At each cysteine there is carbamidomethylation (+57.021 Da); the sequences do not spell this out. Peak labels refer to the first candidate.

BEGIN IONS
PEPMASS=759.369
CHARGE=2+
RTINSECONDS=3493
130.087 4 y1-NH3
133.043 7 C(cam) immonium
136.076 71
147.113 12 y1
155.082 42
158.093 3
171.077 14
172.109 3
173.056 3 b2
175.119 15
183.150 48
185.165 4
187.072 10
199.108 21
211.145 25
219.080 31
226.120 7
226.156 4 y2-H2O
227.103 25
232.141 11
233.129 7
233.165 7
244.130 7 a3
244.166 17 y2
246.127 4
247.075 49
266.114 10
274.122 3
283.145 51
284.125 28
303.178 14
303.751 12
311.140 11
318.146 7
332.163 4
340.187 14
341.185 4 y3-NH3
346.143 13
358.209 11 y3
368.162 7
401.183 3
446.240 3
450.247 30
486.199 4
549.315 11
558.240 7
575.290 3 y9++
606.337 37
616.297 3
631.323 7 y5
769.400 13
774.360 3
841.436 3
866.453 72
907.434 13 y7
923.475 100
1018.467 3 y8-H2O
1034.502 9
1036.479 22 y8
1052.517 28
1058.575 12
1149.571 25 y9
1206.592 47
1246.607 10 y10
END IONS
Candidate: DGVPLEFECINPK
Assignment confidence: probable, 90%
Elemental formula: C67H104N16O22S; Calculated mass: 1516.7232 Da; Backbone bonds with an ion: 9 of 12; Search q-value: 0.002; Protein match: Copine-2 (CPNE2, A0A9L0SJC9); Location: 282-294; Measured neutral mass: 1516.723 Da; Residues whose order the peaks leave open: D1-G2, F7-E8, C9-I10
Likely interfering peptide: FYGPEGPYGVFAGR (2+, m/z 758.87): 175.119: y1 | 232.141: y2 | 303.178: y3 | 311.140: b2 | 368.162: b3 | 450.247: y4 | 549.315: y5 | 606.337: y6 | 769.400: y7 | 866.453: y8 | 923.475: y9 | 1052.517: y10 | 1206.592: y12

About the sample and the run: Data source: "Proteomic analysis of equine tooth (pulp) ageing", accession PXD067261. Derived from Equus caballus. Label-free proteomics of horse cheek tooth dental pulp to characterise protein changes with ageing and dental disease. Teeth came from mature adult, old healthy and diseased (apical infection) horses, with old healthy teeth as age-matched controls for disease. Recorded for this sample: material: dental pulp of cheek tooth; extract: guanidine hydrochloride extract. Digestion enzyme: trypsin. Mass spectrometer used: Q Exactive HF.